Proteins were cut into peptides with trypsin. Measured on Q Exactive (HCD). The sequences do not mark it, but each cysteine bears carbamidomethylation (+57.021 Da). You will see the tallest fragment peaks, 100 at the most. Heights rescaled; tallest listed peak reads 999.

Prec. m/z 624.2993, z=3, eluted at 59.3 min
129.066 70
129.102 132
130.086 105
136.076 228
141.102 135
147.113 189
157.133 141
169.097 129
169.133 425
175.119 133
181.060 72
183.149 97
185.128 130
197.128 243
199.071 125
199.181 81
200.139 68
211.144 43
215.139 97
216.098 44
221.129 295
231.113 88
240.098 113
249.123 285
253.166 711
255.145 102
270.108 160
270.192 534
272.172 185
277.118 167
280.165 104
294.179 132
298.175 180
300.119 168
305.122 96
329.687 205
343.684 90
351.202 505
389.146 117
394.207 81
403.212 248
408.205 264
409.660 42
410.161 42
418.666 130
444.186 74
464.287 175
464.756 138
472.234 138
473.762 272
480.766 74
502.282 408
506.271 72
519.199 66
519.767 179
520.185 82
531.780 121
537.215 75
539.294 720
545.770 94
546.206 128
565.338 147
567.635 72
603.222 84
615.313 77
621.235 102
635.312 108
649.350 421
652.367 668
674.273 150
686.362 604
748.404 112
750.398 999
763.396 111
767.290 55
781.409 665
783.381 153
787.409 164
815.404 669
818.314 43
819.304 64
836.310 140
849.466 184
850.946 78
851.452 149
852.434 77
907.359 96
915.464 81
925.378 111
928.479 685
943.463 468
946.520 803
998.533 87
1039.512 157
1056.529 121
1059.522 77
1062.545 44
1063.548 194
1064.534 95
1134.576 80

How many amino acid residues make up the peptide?
The peptide has 17 residues.

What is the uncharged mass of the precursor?
In daltons, 1869.876, from (m/z − 1.00728) × 3.

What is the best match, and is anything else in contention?
QGYGMTESAPVTFVMPR
Probability: 0.99

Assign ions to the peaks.
750.398 (y6); 946.520 (y8); 649.350 (y5); 502.282 (y4); 473.762 (y8^2); 403.212 (y3); 136.076 (immonium Y); 272.172 (y2); 849.466 (y7); 298.175 (internal-PVT); 464.756 (y8-H2O^2); 175.119 (y1); 389.146 (b4-NH3); 925.378 (b9); 280.165 (internal-PVT-H2O); 621.235 (b6-NH3); 255.145 (y2-NH3); 907.359 (b9-H2O); 520.185 (b5-NH3); 537.215 (b5); 519.199 (b5-H2O)

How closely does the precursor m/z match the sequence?
The expected m/z is 624.2991, making the error +0.4 ppm.

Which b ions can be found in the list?
b5 and b9.

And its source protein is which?
Luciferin 4-monooxygenase (PSYICH_LOCUS7509, A0A9P0CUF8), residues 394 to 410.

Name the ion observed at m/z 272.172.
The identity of the m/z 272.172 peak is y2: the last 2 residues (PR), charge 1+.